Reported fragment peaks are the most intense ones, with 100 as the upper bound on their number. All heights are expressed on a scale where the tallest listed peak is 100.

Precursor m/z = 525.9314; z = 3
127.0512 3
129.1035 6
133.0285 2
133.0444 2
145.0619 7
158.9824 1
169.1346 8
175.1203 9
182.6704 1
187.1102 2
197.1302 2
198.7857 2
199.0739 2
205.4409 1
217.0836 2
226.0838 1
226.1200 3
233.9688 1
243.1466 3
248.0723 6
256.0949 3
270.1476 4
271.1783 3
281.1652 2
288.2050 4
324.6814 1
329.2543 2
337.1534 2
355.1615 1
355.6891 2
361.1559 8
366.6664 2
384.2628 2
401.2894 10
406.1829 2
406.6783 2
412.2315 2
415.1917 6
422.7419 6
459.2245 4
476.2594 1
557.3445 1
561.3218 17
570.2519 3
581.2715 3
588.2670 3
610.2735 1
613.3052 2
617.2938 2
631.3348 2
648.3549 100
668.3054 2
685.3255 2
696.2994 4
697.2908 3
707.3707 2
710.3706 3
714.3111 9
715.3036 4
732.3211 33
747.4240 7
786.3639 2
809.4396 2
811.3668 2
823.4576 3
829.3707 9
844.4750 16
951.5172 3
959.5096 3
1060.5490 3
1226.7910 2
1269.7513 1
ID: GSENKTDPVSC(+57.02)LIR
Estimated probability: 0.99
Elemental formula: C64H110N20O24S; Theoretical neutral mass: 1574.7723 Da; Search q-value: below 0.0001; Organism: Trichoplusia ni; Neutral mass: 1574.772 Da; Residues the ladder does not order: G1-S2, E3-K5
Ions assigned: 175.1203 (y1), 288.2050 (y2), 401.2894 (y3), 561.3218 (y4), 281.1652 (y4(2+)), 648.3549 (y5), 324.6814 (y5(2+)), 747.4240 (y6), 844.4750 (y7), 422.7419 (y7(2+)), 959.5096 (y8), 1060.5490 (y9), 145.0619 (b2), 617.2938 (b6), 732.3211 (b7), 366.6664 (b7(2+)), 829.3707 (b8), 415.1917 (b8(2+)), 271.1783 (y2-NH3), 384.2628 (y3-NH3), 707.3707 (y12-H2O(2+)), 127.0512 (b2-H2O), 256.0949 (b3-H2O), 714.3111 (b7-H2O), 811.3668 (b8-H2O), 406.1829 (b8-H2O(2+)), 406.6783 (b8-NH3(2+)), 169.1346 (int(PV-CO)), 187.1102 (int(VS)), 197.1302 (int(PV)), 199.0739 (int(SE-H2O)), 217.0836 (int(SE)), 243.1466 (int(NK)), 248.0723 (int(SC(+57.02))), 361.1559 (int(SC(+57.02)L)), 459.2245 (int(SENK)), 133.0444 (C(cam) immonium)

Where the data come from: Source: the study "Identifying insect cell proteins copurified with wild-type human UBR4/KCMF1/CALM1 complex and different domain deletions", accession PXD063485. The sample analysed here came from Trichoplusia ni. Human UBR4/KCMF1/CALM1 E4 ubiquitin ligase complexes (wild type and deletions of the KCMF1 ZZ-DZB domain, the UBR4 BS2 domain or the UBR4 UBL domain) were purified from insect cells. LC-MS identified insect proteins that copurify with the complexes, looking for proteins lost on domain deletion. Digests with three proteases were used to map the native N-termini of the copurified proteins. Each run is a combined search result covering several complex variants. The proteins had been digested by trypsin. Fragmentation by HCD; spectra measured on Orbitrap Exploris 480.